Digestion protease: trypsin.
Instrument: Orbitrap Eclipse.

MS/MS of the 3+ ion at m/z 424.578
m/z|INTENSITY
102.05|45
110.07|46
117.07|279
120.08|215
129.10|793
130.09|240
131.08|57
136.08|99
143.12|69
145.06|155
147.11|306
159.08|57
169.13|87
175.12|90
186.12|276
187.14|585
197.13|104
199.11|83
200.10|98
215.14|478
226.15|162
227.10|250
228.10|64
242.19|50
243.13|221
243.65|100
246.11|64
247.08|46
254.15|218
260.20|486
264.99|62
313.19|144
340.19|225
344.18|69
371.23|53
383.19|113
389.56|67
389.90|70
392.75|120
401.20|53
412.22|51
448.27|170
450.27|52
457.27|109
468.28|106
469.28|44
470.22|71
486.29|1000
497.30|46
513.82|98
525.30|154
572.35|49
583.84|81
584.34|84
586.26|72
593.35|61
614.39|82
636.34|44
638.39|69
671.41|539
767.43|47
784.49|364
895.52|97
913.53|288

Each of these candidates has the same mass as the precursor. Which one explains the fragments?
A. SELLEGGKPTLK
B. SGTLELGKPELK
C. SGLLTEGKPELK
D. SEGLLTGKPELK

B, which is SGTLELGKPELK. In terms of matched b and y ions, the counts are 2 for A, 13 for B, 8 for C and 6 for D.

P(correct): 99%
Fragment ions: 102.05 = imm E, 117.07 = a2, 129.10 = y1-18, 130.09 = y1-17, 131.08 = int GT-28, 145.06 = b2, 147.11 = y1, 159.08 = int GT, 186.12 = int GK, 187.14 = int TL-28, 197.13 = int TL-18, 199.11 = int PE-28, 215.14 = int TL, 226.15 = int KP, 227.10 = int PE, 228.10 = b3-18, 242.19 = y2-18, 243.13 = int LE, 243.65 = y4^2, 246.11 = b3, 260.20 = y2, 340.19 = int PEL, 344.18 = int TLE, 371.23 = y3-18, 392.75 = y7^2, 401.20 = int GTLE, 412.22 = int GKPE, 448.27 = y8-18^2, 457.27 = y8^2, 468.28 = y4-18, 470.22 = b5-18, 486.29 = y4, 513.82 = y9^2, 583.84 = y11-18^2, 584.34 = y11-18^2 isotope, 614.39 = y5, 671.41 = y6, 784.49 = y7, 895.52 = y8-18, 913.53 = y8